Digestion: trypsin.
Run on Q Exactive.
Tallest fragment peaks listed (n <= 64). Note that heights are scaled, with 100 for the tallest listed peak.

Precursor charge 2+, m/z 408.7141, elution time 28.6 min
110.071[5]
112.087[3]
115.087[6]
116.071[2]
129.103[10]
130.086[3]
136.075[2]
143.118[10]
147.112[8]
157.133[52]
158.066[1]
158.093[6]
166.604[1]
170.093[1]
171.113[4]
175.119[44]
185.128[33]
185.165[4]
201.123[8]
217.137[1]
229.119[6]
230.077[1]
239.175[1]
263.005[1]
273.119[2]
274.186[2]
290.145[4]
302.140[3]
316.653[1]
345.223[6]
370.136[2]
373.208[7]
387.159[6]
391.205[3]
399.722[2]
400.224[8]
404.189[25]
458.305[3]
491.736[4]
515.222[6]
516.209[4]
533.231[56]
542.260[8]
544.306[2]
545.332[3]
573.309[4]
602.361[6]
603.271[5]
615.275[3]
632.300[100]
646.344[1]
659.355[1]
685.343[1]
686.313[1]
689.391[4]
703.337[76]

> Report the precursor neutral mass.
That works out to 815.414 Da: (m/z − 1.00728) × 2.

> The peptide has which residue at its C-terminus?
Arginine, symbol R.

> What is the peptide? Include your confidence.
LAVENDR [99%]

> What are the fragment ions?
imm R-NH3 = 112.087 | internal AV-CO = 143.118 | a2 = 157.133 | y1-NH3 = 158.093 | internal AV = 171.113 | y1 = 175.119 | b2 = 185.128 | internal VE-CO = 201.123 | internal VE = 229.119 | internal ND = 230.077 | y2-NH3 = 273.119 | y2 = 290.145 | y5^2+ = 316.653 | y3-NH3 = 387.159 | y3 = 404.189 | y4-H2O = 515.222 | y4-NH3 = 516.209 | y4 = 533.231 | y5-NH3 = 615.275 | y5 = 632.300 | y6-NH3 = 686.313 | y6 = 703.337
Another precursor seems to contribute: QSGSLAVR, charge 2, m/z 409.23; its peaks: y2 = 274.186 | y3 = 345.223 | y4 = 458.305 | y6 = 602.361 | y7 = 689.391